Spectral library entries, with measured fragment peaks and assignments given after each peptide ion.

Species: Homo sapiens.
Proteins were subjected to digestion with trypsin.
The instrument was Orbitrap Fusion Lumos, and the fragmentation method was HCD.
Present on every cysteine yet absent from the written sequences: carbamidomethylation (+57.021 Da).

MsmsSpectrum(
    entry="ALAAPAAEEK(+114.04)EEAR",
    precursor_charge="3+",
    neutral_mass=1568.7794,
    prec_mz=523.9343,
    mz=[141.102,143.082,157.133,169.097,175.119,185.128,211.144,214.119,240.134,246.156,256.166,266.156,283.176,299.208,303.177,311.171,327.202,369.177,373.693,375.199,382.208,415.202,429.210,486.295,498.219,499.623,504.241,505.286,511.250,517.632,538.255,565.277,573.773,606.339,613.294,621.791,622.300,636.314,657.817,684.330,684.832,693.336,746.378,875.423,998.443,1004.465,1069.479,1075.502,1146.540,1243.588,1244.600],
    rel=[41,30,458,51,30,309,15,13,43,61,190,13,11,17,11,38,41,22,13,29,28,31,10,13,14,14,36,30,12,11,40,19,32,12,44,14,999,12,207,17,23,210,39,46,24,87,10,93,46,20,25],
    ann=["int AP-CO","int AA","a2","int AP","y1","b2","","","int AAP","y2","b3","","","a4","","int AAPA","b4","int PAAE","y5 2+","y3","","","y6-H2O 2+","","int PAAEE","","y4","","","","y8 2+","","y9 2+","","y10-H2O 2+","","y10 2+","","y11 2+","y12-H2O 2+","y12-H2O 2+ isotope","y12 2+","y5","y6","","y7","","y8","y9","y10","y10 isotope"]
)
P(correct): 0.99